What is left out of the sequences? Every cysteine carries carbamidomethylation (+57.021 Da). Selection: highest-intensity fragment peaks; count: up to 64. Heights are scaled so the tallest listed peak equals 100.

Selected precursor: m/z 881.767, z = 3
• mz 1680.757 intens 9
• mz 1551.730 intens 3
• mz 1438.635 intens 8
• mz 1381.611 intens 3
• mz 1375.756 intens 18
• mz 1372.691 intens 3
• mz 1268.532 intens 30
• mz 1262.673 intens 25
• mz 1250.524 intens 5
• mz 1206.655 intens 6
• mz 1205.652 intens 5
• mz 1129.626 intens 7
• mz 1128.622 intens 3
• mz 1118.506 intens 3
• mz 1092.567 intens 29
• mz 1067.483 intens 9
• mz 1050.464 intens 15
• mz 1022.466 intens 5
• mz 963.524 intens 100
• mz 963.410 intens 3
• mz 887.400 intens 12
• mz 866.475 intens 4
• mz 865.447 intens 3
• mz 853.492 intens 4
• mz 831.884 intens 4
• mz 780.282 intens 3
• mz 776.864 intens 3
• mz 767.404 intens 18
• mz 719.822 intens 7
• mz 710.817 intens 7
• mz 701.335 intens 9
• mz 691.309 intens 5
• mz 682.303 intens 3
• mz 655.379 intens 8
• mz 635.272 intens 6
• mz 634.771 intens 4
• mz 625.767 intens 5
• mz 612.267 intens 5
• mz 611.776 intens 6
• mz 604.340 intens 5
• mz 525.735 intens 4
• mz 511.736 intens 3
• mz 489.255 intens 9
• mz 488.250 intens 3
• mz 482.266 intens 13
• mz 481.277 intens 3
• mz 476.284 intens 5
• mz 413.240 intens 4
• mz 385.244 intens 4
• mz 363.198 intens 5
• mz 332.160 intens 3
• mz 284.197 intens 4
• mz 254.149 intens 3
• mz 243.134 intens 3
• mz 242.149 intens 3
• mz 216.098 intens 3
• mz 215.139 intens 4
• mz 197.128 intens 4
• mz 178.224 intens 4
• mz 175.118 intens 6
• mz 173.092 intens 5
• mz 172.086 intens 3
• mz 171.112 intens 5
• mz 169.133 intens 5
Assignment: AGFGRPDGEYW(diox)LGLEPVYQLTSR [good, 90%]
Modified residues: dioxidation on W11
Molecular formula: C120H175N31O37
Theoretical neutral mass: 2642.2765 Da
Backbone bonds with an ion: 15 of 22
Organism: Homo sapiens
Observed mass: 2642.279 Da
Labelled peaks:
| m/z | ion |
|---|---|
| 963.52 | y8 |
| 1268.53 | b11 |
| 1092.57 | y9 |
| 1262.67 | y11 |
| 767.40 | y6 |
| 1375.76 | y12 |
| 1050.46 | b10 |
| 482.27 | y8 2+ |
| 887.40 | b9 |
| 701.34 | b7 |
| 489.26 | b5 |
| 1680.76 | b15 |
| 1438.64 | b13 |
| 710.82 | b13-H2O 2+ |
| 719.82 | b13 2+ |
| 635.27 | b11 2+ 13C |
| 1206.66 | y10 13C |
| 175.12 | y1 |
| 1250.52 | b11-H2O |
| 691.31 | b12 2+ |
| 1205.65 | y10 |
| 604.34 | y5 |
| 625.77 | b11-H2O 2+ |
| 363.20 | y3 |
| 476.28 | y4 |
| 169.13 | internal PV-CO |
| 1022.47 | a10 |
| 171.11 | internal LG |
| 284.20 | internal LGL |
| 634.77 | b11 2+ |
| 413.24 | internal LGLE |
| 525.74 | b10 2+ |
| 197.13 | internal PV |
| 866.48 | y7 |
| 831.88 | b15-H2O 2+ |
| 215.14 | internal LT |
| 332.16 | internal W(diox)L |
| 682.30 | b12-H2O 2+ |
| 780.28 | internal PDGEYW(diox) |
| 242.15 | internal QL |
| 1551.73 | b14 |
| 488.25 | internal PVYQ |
| 243.13 | internal LE |
| 1381.61 | b12 |

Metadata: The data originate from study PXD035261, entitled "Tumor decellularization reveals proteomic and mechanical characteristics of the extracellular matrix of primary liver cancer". Sample organism: Homo sapiens. Proteins were subjected to digestion with trypsin. These are HCD spectra acquired on Orbitrap Fusion Lumos.